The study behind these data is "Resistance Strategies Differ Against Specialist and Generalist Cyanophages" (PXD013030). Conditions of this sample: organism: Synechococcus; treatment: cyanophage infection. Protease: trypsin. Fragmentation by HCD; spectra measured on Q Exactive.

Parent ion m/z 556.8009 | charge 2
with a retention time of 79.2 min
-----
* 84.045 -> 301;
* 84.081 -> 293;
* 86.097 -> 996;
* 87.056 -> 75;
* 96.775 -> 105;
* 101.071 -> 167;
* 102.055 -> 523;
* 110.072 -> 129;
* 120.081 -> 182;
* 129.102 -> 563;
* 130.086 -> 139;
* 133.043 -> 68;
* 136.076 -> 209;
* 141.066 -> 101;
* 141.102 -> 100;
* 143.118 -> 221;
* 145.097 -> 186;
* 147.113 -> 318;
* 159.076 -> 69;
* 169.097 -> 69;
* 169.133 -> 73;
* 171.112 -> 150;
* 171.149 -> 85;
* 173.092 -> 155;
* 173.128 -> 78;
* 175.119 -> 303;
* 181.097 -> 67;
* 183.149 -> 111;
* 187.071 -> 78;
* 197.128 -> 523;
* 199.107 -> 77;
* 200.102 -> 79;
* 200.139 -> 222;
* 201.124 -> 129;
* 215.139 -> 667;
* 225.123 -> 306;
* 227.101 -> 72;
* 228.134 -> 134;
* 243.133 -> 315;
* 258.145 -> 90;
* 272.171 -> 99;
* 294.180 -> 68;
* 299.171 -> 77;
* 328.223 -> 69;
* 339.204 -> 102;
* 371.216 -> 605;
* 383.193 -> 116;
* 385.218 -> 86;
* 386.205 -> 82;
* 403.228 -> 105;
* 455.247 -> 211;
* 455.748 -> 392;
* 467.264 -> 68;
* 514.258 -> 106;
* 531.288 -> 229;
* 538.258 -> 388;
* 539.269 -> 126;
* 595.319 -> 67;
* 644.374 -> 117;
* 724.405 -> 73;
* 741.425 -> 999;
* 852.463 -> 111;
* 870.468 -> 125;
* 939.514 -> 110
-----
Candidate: ELEPLQQQK (99%)
Formula: C48H81N13O17 | Precursor mass error: -0.1 ppm | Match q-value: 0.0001
Explained peaks: {"84.045": "immonium E-H2O", "84.081": "immonium K-NH3", "86.097": "immonium L/I", "101.071": "immonium Q", "102.055": "a1", "129.102": "y1-H2O", "130.086": "y1-NH3", "147.113": "y1", "199.107": "int(EP-CO)", "215.139": "a2", "225.123": "b2-H2O", "227.101": "int(EP)", "243.133": "b2", "258.145": "y2-NH3", "339.204": "int(PLQ)", "371.216": "y6^2", "385.218": "y3-H2O", "386.205": "y3-NH3", "403.228": "y3", "467.264": "int(PLQQ)", "514.258": "y4-NH3", "531.288": "y4", "595.319": "int(PLQQQ)", "644.374": "y5", "724.405": "y6-NH3", "741.425": "y6", "852.463": "y7-H2O", "870.468": "y7"}